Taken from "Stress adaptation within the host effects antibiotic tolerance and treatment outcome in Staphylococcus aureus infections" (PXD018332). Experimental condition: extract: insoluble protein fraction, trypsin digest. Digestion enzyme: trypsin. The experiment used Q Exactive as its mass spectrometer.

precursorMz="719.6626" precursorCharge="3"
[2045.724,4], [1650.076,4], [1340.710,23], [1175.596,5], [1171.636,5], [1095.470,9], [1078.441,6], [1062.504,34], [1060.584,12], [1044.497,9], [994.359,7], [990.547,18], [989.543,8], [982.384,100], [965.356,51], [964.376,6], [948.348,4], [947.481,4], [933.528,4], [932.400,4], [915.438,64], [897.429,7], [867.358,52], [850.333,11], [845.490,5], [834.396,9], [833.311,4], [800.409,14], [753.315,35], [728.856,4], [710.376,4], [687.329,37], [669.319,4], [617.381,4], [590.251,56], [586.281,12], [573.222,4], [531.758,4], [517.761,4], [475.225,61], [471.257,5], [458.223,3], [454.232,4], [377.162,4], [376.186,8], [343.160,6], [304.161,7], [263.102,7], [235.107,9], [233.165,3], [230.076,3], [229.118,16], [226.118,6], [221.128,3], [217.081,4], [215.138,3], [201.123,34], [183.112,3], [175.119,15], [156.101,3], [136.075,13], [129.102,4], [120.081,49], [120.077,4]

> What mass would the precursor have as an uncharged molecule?
Mass (neutral) 2155.966 Da, computed as (m/z − 1.00728) × 3.

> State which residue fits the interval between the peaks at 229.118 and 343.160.
That is a gap of 114.042, so it matches asparagine (N) (residue mass 114.043).

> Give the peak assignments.
175.119 (y1+); 304.161 (y2+); 475.225 (y4+); 590.251 (y5+); 753.315 (y6+); 377.162 (y6++); 867.358 (y7+); 982.384 (y8+); 1095.470 (y9+); 229.118 (b2+); 343.160 (b3+); 471.257 (b4+); 586.281 (b5+); 687.329 (b6+); 800.409 (b7+); 915.438 (b8+); 458.223 (b8++); 1062.504 (b9+); 531.758 (b9++); 1175.596 (b10+); 573.222 (y5-NH3+); 850.333 (y7-NH3+); 964.376 (y8-H2O+); 965.356 (y8-NH3+); 1078.441 (y9-NH3+); 454.232 (b4-NH3+); 669.319 (b6-H2O+); 897.429 (b8-H2O+); 1044.497 (b9-H2O+); 201.123 (a2+); 215.138 (int. TI); 217.081 (int. DT); 230.076 (int. DN); 235.107 (int. DF-CO); 263.102 (int. DF); 376.186 (int. IDF); 120.081 (imm F); 136.075 (imm Y)

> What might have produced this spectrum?
DINKDTIDFIDNYDGNER
Posterior probability: 0.99

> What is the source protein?
DNA gyrase subunit A (gyrA, P20831), residues 138 to 155; the same sequence is also encoded elsewhere (other genes: 4).

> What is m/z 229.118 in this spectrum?
The ion b2+ accounts for m/z 229.118: the first 2 residues (DI), charge 1+.